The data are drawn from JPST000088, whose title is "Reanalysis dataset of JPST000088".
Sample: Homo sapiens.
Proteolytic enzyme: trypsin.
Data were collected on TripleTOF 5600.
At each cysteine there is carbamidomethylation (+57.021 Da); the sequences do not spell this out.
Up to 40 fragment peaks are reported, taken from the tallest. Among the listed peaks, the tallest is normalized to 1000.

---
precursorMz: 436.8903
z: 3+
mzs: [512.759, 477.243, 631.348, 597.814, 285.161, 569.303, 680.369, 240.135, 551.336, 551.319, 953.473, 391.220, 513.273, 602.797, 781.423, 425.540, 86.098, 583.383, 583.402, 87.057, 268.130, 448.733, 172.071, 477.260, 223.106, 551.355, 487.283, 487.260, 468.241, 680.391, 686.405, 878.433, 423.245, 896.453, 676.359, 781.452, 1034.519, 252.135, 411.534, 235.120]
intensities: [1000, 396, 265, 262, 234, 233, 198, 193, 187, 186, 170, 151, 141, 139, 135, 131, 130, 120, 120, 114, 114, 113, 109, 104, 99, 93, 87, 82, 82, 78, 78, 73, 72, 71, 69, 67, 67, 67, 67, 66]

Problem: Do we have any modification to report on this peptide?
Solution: No, none.

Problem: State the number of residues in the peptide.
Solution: It has 12 residues.

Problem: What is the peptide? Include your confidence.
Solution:
#1 NGLAGDTETFRK (0.99)

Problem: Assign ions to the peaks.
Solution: L/I immonium at 86.098, a1 at 87.057, b2 at 172.071, b3-17 at 268.130, b3 at 285.161, y6(2+) at 391.220, y7(2+) at 448.733, y8-18(2+) at 468.241, y8(2+) at 477.243, y9(2+) at 512.759, y4 at 551.336, y10(2+) at 569.303, y11(2+) at 597.814, y5 at 680.369, y6 at 781.423, y7-18 at 878.433, y7 at 896.453, y8 at 953.473

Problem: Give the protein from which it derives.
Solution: Chondroitin sulfate proteoglycan 4 (CSPG4, Q6UVK1), residues 2266 to 2277.

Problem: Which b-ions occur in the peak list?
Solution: b2 and b3.

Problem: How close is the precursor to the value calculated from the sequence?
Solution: m/z (calc) = 436.8896; error = +1.6 ppm.

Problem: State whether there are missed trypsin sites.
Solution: After R11; 1 in total.